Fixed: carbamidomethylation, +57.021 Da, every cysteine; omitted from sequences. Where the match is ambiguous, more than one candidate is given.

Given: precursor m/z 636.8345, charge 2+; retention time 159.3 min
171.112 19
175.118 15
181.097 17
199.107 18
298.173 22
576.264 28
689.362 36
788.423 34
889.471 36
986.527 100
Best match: [Acetyl]-MIPTVIEQSGR
Estimated probability: 99%
Lower-ranked matches: none
Molecular formula: C54H93N15O18S; Precursor mass error: +0.1 ppm; Backbone bonds with an ion: 6 of 10; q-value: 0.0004; Neutral mass: 1271.654 Da; Residues whose order the peaks leave open: M1-I2, E7-G10
Matched peaks: 171.112 is internal-PT-CO, 175.118 is y1, 181.097 is internal-PT-H2O, 199.107 is internal-PT, 298.173 is internal-PTV, 576.264 is y5, 689.362 is y6, 788.423 is y7, 889.471 is y8, 986.527 is y9

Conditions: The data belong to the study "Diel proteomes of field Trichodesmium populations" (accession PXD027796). Conditions of this sample: organism: Trichodesmium; material: colonies of mixed morphology; setting: open ocean surface, subtropical Atlantic; extract: SDS protein extract, tryptic digest. Digestion protease: trypsin. Spectrometer: Q Exactive HF.